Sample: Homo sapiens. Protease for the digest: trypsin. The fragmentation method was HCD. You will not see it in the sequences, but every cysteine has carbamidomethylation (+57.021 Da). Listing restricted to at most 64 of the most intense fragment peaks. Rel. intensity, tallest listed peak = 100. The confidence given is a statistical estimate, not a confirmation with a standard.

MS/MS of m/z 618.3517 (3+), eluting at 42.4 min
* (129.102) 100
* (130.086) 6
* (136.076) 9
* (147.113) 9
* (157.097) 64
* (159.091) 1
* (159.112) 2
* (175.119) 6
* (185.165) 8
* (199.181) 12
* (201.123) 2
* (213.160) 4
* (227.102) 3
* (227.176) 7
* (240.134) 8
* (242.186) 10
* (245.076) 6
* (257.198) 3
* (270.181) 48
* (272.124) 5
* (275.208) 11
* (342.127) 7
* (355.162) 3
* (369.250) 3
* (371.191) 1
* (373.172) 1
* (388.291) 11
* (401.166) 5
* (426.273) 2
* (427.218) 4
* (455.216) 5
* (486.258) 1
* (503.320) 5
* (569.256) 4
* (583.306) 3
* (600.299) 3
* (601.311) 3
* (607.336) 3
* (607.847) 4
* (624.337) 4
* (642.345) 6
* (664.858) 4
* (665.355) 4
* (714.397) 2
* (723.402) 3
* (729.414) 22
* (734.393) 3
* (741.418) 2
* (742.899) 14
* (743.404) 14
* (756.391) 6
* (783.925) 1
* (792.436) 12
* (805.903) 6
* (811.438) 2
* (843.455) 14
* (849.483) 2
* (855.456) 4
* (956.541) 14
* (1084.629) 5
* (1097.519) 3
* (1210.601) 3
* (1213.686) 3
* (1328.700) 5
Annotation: 147.113 y1 | 275.208 y2 | 388.291 y3 | 503.320 y4 | 729.414 y6 | 843.455 y7 | 956.541 y8 | 1084.629 y9 | 1213.686 y10 | 607.336 y10++ | 1328.700 y11 | 664.858 y11++ | 714.397 y12++ | 742.899 y13++ | 792.436 y14++ | 157.097 b1 | 270.181 b2 | 369.250 b3 | 426.273 b4 | 130.086 y1-NH3 | 257.198 y2-H2O | 734.393 y13-NH3++ | 783.925 y14-NH3++ | 129.102 a1 | 242.186 a2 | 185.165 internal-LV-CO | 213.160 internal-LV | 227.102 internal-PE | 245.076 internal-DE | 272.124 internal-GVD | 342.127 internal-PED | 355.162 internal-DEK-H2O | 371.191 internal-VGVD | 373.172 internal-DEK | 401.166 internal-GVDE | 455.216 internal-PEDI | 486.258 internal-DEKL | 583.306 internal-PEDIK | 665.355 y11++ iso1 | 743.404 y13++ iso1
Best match: [+43.0058]-LLVGVDEKLNPEDIKK
Reliability: confident, 99%
Mods: carbamylation on the N-terminus
Error: +1.5 ppm
Backbone bonds with an ion: 14 of 15
Measured neutral mass: 1852.033 Da
Order not fixed by the main ion series: P11-E12